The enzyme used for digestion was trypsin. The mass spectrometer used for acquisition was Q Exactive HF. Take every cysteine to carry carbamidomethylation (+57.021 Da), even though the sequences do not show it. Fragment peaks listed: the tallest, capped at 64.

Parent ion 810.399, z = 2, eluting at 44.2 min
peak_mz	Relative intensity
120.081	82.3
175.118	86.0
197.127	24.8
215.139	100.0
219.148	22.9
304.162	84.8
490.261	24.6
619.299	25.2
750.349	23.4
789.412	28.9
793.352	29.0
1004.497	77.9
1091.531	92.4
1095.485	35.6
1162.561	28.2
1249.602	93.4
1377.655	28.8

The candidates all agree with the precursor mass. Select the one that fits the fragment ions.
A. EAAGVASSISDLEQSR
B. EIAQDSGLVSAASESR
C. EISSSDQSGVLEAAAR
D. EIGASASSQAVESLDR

Option D. Matches among the b and y ions: 1 for A, 2 for B, 2 for C and 9 for D.

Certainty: 0.99
Fragment ions:
y1: 175.118
y4: 490.261
y5: 619.299
y7: 789.412
y9: 1004.497
y10: 1091.531
y11: 1162.561
y12: 1249.602
y14: 1377.655
a2: 215.139